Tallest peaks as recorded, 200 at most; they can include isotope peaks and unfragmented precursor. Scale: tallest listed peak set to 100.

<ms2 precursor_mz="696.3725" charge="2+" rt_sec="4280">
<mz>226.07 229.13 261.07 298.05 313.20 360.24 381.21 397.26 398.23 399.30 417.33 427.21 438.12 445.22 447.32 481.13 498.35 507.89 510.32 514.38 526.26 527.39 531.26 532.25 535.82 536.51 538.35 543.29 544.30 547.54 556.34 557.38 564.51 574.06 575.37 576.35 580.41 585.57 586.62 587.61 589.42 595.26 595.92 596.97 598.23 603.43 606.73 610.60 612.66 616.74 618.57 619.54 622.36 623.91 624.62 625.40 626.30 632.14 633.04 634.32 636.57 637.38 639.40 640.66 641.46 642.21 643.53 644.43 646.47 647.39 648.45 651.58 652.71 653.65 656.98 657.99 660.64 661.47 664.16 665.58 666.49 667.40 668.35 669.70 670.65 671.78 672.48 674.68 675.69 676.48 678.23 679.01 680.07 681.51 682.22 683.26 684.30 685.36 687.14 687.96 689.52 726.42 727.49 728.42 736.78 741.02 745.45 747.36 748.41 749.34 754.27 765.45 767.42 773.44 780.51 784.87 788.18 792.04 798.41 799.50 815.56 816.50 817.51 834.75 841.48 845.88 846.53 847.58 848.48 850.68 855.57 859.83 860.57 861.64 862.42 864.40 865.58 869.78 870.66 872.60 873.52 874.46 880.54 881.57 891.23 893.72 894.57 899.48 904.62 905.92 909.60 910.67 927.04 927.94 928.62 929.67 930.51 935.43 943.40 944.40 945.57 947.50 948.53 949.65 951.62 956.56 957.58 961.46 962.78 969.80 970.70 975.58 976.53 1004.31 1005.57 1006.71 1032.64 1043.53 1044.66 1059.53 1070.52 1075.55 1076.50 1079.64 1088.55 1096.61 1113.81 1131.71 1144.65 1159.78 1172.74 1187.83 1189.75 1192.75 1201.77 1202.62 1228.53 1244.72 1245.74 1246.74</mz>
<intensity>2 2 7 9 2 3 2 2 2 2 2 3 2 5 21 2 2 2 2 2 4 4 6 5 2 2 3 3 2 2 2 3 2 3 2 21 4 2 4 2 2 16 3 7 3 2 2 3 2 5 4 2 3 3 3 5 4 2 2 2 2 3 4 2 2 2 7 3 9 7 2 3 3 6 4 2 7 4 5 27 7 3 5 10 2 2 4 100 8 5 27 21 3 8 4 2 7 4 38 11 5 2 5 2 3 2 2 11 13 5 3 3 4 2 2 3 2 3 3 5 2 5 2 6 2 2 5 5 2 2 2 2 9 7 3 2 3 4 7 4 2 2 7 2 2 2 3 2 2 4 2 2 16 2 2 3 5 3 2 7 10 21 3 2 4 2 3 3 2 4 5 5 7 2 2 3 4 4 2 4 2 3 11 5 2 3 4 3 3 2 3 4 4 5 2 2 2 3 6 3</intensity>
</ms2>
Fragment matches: 360.24: y_3; 447.32: y_4; 576.35: y_5; 689.52: y_6; 860.57: y_7; 947.50: y_8; 1076.50: y_9; 1189.75: y_10; 595.26: y_10^2+; 445.22: b_4; 816.50: b_7; 945.57: b_8; 1032.64: b_9; 1131.71: b_10; 1245.74: b_11; 514.38: b_5-18; 799.50: b_7-17; 687.14: prec-18^2+; 817.51: b_7 iso1; 948.53: y_8 iso1; 1246.74: b_11 iso1
Peptide: TTLESK(carb)IESVNK (confidence 90%)
Modifications: carbamylation on K6
Elemental formula: C58H102N16O23
Error: +0.1 ppm
Matched intensity: 20%
Bonds covered: 10 of 11
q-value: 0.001

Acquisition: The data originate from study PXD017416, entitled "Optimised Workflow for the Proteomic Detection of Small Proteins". Sample species: Bacillus subtilis subsp. subtilis str. 168. Sample details: strain: 168 trp+; material: cells; extract: Lys-C digest; method: LTQ Orbitrap Elite, CID. Precursors were fragmented using CID. Expect fragment mass errors of up to 0.5 m/z.